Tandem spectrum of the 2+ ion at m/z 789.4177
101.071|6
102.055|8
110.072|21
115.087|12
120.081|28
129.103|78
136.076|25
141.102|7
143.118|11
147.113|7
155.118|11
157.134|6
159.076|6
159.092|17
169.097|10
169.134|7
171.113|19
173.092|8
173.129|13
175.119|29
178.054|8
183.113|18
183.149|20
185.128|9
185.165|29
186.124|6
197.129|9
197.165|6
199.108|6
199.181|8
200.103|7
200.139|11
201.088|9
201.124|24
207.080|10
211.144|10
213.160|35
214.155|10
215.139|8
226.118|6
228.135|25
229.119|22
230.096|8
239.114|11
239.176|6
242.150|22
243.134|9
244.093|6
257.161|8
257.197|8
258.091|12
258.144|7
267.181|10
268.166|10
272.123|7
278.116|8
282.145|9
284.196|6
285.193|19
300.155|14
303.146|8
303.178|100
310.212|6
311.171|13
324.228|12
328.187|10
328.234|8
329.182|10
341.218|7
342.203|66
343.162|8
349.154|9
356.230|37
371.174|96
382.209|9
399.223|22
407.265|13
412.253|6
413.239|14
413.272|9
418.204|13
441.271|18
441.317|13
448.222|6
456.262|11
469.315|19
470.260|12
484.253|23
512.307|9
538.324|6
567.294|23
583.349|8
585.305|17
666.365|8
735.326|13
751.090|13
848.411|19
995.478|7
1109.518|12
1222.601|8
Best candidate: KGVAINFITTDDQR (99%)
PTMs: none | Formula: C68H112N20O23 | Calculated mass: 1576.8209 Da | Precursor error: -0.0 ppm | Intensity explained: 27% | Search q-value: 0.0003 | Order not shown by the fragments: K1-G2, T9-D11
Fragment assignments: y_1 (175.119); y_2 (303.178); y_3 (418.204); y_6 (735.326); y_7 (848.411); y_8 (995.478); y_9 (1109.518); y_10 (1222.601); b_2 (186.124); b_3 (285.193); b_4 (356.230); b_5 (469.315); b_2-17 (169.097); b_3-18 (267.181); b_3-17 (268.166); a_3 (257.197); a_4 (328.234); a_5 (441.317); internal GVA (228.135); internal VAI (284.196); internal GVAI (341.218); imm Q (101.071); imm F (120.081)

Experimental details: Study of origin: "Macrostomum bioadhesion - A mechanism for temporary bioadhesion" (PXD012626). The sample was prepared from Macrostomum lignano. Conditions of this sample: strain: DV1. Digestion enzyme: trypsin. The measurements used Q Exactive as the mass spectrometer and HCD for fragmentation.